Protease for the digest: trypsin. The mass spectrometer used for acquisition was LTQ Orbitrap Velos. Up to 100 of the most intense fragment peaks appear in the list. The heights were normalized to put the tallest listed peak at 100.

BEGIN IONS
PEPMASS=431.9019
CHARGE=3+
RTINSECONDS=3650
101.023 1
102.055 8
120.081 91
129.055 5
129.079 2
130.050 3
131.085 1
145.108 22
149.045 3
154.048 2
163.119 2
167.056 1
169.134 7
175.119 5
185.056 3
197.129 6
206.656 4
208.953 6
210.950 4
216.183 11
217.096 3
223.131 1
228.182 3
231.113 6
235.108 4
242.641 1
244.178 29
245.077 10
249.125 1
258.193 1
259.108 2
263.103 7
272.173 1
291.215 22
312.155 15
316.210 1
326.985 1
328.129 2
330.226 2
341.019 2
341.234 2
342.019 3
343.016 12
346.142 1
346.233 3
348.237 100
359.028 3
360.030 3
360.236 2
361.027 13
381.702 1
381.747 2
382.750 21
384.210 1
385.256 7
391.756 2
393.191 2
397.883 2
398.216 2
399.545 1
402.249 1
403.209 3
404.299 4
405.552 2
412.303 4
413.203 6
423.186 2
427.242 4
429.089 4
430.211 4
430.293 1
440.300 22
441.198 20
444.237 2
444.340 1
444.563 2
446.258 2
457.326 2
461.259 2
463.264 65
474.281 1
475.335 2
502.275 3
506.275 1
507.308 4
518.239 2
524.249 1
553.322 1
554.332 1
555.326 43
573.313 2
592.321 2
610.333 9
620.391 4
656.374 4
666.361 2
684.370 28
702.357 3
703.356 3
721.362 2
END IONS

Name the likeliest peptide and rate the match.
#1 [iTRAQ4plex]-VPVDEFDGK[iTRAQ4plex] (confidence 99%)

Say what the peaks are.
  291.215 y1
  348.237 y2
  463.264 y3
  610.333 y4
  244.178 b1
  341.234 b2
  440.300 b3
  555.326 b4
  684.370 b5
  330.226 y2-H2O
  223.131 y3-H2O++
  592.321 y4-H2O
  721.362 y5-H2O
  666.361 b5-H2O
  216.183 a1
  412.303 a3
  656.374 a5
  169.134 internal PV-CO
  197.129 internal PV
  235.108 internal FD-CO
  245.077 internal DE
  263.103 internal FD
  312.155 internal PVD
  441.198 internal PVDE
  102.055 imm(E)
  120.081 imm(F)
  145.108 intact tag

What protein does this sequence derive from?
ATP-dependent RNA helicase DDX1 (DDX1, Q92499), residues 679 to 687.

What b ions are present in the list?
b1, b2, b3, b4 and b5.

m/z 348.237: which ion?
That's y2 at m/z 348.237, in other words the last 2 residues (GK), charge 1+.